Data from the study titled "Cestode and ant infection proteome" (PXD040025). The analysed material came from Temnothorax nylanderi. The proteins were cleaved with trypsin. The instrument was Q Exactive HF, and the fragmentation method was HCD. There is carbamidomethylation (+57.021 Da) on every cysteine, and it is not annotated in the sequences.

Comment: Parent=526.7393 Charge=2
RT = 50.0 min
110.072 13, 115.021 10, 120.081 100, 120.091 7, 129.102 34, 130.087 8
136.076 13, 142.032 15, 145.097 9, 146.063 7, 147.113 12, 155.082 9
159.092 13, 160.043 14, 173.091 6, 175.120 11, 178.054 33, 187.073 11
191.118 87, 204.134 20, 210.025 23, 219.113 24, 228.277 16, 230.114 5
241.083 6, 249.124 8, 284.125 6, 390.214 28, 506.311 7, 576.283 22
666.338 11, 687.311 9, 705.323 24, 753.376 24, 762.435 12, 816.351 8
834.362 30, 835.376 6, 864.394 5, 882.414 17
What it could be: {"AFEEGEWGK": "99%"}
Mods: none; Chemical formula: C48H65N11O16; Intensity explained: 60%; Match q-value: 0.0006; Protein match: 10-formyltetrahydrofolate dehydrogenase (LOC112458955, A0A6J1QA64); Residues: 474-482; Precursor neutral mass: 1051.464 Da
Annotation: y1 at 147.113, y2 at 204.134, y3 at 390.214, y5 at 576.283, y6 at 705.323, y7 at 834.362, b2 at 219.113, y1-18 at 129.102, y1-17 at 130.087, y6-18 at 687.311, y7-18 at 816.351, a2 at 191.118, int EG at 187.073, F immonium at 120.081, W immonium at 159.092